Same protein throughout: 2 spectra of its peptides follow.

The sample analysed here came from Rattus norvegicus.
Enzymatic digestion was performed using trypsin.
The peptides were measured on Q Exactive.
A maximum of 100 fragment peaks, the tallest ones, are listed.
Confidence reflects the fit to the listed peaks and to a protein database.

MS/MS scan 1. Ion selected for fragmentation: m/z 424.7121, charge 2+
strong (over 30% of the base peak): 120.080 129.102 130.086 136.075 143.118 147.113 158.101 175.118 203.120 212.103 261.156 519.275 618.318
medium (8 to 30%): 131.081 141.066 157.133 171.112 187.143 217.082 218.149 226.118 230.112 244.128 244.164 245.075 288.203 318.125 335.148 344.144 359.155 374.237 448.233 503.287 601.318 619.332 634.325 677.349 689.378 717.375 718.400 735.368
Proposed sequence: MVDELNK
Confidence: 0.99
Explained peaks: 147.11 is y1, 261.16 is y2, 374.24 is y3, 503.29 is y4, 618.32 is y5, 717.38 is y6, 129.10 is y1-H2O, 130.09 is y1-NH3, 244.13 is y2-NH3, 203.12 is a2, 344.14 is int VDE
Likely also present: GTAVAIC[Carbamidomethyl]R, 2+, precursor 424.22. Ions: 175.12 is y1, 230.11 is b3, 335.15 is y2, 448.23 is y3, 519.28 is y4, 689.38 is y6

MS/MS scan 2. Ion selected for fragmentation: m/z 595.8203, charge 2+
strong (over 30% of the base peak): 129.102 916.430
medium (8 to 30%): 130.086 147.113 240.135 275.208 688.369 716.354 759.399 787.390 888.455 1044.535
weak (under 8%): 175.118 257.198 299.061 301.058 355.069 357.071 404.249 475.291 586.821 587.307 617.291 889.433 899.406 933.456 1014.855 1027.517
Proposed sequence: RLETSEAEKK
Confidence: 0.99
Explained peaks: 147.11 is y1, 275.21 is y2, 404.25 is y3, 475.29 is y4, 587.31 is b5, 716.35 is b6, 787.39 is b7, 916.43 is b8, 1044.54 is b9, 129.10 is y1-H2O, 130.09 is y1-NH3, 257.20 is y2-H2O, 899.41 is b8-NH3, 1027.52 is b9-NH3, 759.40 is a7, 586.82 is precursor-H2O++

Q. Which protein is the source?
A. Ankycorbin (Rai14, Q5U312).

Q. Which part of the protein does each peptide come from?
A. RLETSEAEKK (443-452), MVDELNK (636-642).

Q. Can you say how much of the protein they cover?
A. Coverage by residue: 17 of 978 (2%).